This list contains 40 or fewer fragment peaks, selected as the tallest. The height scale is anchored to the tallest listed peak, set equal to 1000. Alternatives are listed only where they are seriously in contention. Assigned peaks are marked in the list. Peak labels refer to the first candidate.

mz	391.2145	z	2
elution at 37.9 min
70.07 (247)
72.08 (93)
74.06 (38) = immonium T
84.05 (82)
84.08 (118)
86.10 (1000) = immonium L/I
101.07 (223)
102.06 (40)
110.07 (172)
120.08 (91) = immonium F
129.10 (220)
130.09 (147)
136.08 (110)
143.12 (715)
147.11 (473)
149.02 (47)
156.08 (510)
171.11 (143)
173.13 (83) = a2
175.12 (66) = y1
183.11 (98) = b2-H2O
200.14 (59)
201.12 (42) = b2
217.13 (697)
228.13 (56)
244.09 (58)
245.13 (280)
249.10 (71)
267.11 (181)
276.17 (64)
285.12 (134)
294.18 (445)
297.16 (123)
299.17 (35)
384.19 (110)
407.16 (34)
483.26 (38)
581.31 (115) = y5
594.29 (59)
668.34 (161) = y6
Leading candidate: LSGFTTR - 0.95
Modifications: none
Formula: C34H56N10O11
Mass error: +1.8 ppm
Intensity explained: 23%
Backbone bonds with an ion: 3 of 6
Species: Caenorhabditis elegans

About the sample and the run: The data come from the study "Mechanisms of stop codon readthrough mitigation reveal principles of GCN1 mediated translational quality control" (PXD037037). Species in the dataset: Caenorhabditis elegans and Homo sapiens. Enzymatic digestion was performed using trypsin. Measured on Q Exactive HF (HCD).